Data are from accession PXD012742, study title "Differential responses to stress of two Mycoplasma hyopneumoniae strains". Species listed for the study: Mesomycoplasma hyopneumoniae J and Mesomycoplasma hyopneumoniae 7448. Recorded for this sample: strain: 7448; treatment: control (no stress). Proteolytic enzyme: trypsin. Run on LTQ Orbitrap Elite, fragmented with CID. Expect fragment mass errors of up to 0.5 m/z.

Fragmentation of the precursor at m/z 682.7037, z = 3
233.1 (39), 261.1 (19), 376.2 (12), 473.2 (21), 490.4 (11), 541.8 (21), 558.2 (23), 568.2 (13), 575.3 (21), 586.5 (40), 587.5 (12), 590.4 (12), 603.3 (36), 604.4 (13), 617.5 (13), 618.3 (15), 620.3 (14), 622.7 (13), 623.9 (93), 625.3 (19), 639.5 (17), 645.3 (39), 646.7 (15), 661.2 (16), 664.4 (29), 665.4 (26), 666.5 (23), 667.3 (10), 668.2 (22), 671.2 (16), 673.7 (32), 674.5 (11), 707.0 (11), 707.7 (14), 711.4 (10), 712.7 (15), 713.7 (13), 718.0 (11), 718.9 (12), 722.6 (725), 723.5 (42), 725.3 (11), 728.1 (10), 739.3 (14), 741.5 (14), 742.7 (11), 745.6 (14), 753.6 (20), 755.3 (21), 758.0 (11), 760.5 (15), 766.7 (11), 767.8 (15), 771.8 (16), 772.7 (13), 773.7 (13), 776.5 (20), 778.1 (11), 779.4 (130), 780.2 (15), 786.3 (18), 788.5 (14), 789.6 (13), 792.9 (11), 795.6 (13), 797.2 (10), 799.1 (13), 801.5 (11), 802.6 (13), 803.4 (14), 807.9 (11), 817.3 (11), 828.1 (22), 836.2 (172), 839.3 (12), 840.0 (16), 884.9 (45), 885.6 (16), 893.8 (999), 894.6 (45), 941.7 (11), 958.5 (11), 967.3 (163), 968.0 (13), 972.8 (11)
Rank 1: LFDNLPLSEESSQGLRLK
Estimated confidence: 99%
Modifications: none
Precursor mass error: +4.9 ppm
Explained intensity: 67%
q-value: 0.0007
Protein's organism: Mesomycoplasma hyopneumoniae
Observed mass: 2045.089 Da
Marked peaks: 586.5 [y(5)] | 673.7 [y(12)^2] | 722.6 [y(13)^2] | 779.4 [y(14)^2] | 836.2 [y(15)^2] | 893.8 [y(16)^2] | 967.3 [y(17)^2] | 645.3 [y(17)^3] | 603.3 [b(5)] | 473.2 [b(4)-17] | 233.1 [a(2)] | 575.3 [a(5)] | 587.5 [y(5) M+1] | 604.4 [b(5) M+1]